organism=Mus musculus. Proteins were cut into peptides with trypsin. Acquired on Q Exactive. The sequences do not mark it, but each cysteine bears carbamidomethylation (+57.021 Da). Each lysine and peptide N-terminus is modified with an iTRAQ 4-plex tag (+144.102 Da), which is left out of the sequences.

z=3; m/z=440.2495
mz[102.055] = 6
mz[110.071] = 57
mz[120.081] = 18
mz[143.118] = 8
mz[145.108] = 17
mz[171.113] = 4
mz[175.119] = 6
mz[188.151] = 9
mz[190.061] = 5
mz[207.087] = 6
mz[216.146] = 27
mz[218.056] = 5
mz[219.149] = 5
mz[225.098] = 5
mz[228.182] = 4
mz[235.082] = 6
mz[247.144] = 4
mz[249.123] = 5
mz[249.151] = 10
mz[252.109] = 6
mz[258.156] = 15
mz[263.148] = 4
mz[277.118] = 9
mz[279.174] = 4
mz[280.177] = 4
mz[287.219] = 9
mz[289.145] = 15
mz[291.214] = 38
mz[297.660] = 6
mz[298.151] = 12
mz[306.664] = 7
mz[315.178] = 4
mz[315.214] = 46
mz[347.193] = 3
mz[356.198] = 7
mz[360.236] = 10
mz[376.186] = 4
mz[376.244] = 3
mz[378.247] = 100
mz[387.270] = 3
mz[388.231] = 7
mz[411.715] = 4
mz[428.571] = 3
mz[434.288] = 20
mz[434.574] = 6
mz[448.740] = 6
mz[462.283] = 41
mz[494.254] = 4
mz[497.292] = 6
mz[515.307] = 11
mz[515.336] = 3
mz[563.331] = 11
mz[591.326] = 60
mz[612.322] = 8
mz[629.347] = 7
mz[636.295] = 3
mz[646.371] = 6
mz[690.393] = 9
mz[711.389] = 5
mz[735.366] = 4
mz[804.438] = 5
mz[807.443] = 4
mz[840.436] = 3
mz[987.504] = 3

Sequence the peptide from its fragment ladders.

At charge 3+, a precursor m/z of 440.2495 gives a neutral mass of 1317.727 Da.

y ladder from the C-terminus, baseline water + proton = 19.018:
y1 291.214: +272.196 = K(+144.10)
y2 378.247: +87.033 = S
y3 515.307: +137.060 = H
y4 629.347: +114.040 = N
How far from the last y ion to MH+? 689.39 = a stretch of undetermined residues

Stepping through the b ions from the N-terminus, beginning from a proton (1.007):
b1 216.146: +215.139 = A with the terminal +144.10
b2 315.214: +99.068 = V
b3 462.283: +147.069 = F
b4 591.326: +129.043 = E
b5 690.393: +99.067 = V
b6 804.438: +114.045 = N
From the last b ion to the whole peptide (MH+ - H2O): 496.29 = a stretch of undetermined residues

The peptide matched here is AVFEVNHSK; its mass is calculated as 1317.728 Da.

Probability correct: 99%
Annotated peaks:
ion	m/z
y2	378.247
b4	591.326
immonium H	110.071
b2	315.214
b3	462.283
y1	291.214
b1	216.146
a3	434.288
immonium F	120.081
cleaved tag	145.108
y3++	258.156
y3	515.307
a4	563.331
y2-H2O	360.236
y3-H2O++	249.151
b5	690.393
internal FE	277.118
a2	287.219
a1	188.151
y4-NH3	612.322
y5-NH3++	356.198
y4	629.347
y4-NH3++	306.664
internal NH	252.109
p-NH3+++	434.574
immonium E	102.055
internal HS-H2O	207.087
y3-H2O	497.292
y5-NH3	711.389
internal FE-CO	249.123
internal VF-CO	219.149
internal HS	225.098
b6	804.438
internal VFE	376.186
y7-NH3++	494.254
internal VF	247.144
y4++	315.178
y6-NH3	840.436
y7-NH3	987.504